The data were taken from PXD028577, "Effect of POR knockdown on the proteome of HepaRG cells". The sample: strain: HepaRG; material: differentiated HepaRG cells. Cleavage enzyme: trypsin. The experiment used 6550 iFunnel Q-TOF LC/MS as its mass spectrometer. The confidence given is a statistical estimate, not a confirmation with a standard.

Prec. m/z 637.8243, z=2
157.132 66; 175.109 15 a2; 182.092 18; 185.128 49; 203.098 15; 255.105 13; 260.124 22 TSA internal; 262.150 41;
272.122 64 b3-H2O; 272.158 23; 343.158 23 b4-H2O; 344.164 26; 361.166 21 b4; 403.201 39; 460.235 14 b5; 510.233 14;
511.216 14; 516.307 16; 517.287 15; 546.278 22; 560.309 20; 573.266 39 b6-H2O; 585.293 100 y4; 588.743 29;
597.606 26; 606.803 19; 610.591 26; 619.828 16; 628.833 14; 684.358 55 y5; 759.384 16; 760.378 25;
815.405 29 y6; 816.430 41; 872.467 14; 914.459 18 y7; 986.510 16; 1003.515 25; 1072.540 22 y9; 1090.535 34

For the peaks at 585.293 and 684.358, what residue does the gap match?
The residue mass of valine (V) is 99.068, which matches the gap of 99.065.

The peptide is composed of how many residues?
The peptide is 11 residues long.

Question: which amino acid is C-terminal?
R (arginine).

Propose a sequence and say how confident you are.
TTSAVMVHC[+57.0215]LR
Certainty: 99%

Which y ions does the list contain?
y4, y5, y6, y7 and y9.

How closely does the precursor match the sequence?
The error is +5.4 ppm relative to the theoretical m/z of 637.8208.

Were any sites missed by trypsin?
Zero missed sites.